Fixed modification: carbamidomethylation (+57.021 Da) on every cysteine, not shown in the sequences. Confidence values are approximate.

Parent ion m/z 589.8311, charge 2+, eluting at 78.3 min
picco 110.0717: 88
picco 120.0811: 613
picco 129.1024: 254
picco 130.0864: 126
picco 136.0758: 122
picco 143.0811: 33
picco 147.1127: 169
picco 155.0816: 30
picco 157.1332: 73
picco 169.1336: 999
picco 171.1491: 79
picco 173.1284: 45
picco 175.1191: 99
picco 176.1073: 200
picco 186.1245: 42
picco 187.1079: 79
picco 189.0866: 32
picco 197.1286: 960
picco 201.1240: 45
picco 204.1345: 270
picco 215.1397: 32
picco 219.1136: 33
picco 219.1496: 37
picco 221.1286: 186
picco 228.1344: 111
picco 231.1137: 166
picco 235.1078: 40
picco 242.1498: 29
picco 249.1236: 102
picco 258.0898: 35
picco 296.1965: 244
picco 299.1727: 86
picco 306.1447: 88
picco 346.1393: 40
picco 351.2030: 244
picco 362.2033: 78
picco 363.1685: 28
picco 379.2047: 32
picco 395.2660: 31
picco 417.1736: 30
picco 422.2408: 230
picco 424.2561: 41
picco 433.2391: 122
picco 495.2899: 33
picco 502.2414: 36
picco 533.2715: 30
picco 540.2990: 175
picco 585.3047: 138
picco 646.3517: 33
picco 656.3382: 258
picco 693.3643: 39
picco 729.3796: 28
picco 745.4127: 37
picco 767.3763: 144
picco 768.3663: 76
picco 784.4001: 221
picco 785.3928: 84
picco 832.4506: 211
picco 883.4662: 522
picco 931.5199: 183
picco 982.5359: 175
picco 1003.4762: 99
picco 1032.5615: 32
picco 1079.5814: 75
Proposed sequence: VPVVQAYAFGK
P(correct): 99%
Modified residues: none; Precursor error: -1.6 ppm; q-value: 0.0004
Peak labels:
147.11,y1
204.13,y2
351.20,y3
422.24,y4
585.30,y5
656.34,y6
784.40,y7
883.47,y8
982.54,y9
1079.58,y10
540.30,y10 2+
197.13,b2
296.20,b3
395.27,b4
1032.56,b10
129.10,y1-H2O
130.09,y1-NH3
186.12,y2-H2O
187.11,y2-NH3
767.38,y7-NH3
169.13,a2
219.11,internal AF
228.13,internal VQ
235.11,internal AY
299.17,internal VQA
306.14,internal AYA
363.17,internal QAY
424.26,internal PVVQ
495.29,internal PVVQA
120.08,Imm-F
136.08,Imm-Y

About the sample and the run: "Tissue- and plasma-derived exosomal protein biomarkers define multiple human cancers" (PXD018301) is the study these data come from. Species in the dataset: Homo sapiens and Mus musculus. Digestion: trypsin. These are HCD spectra.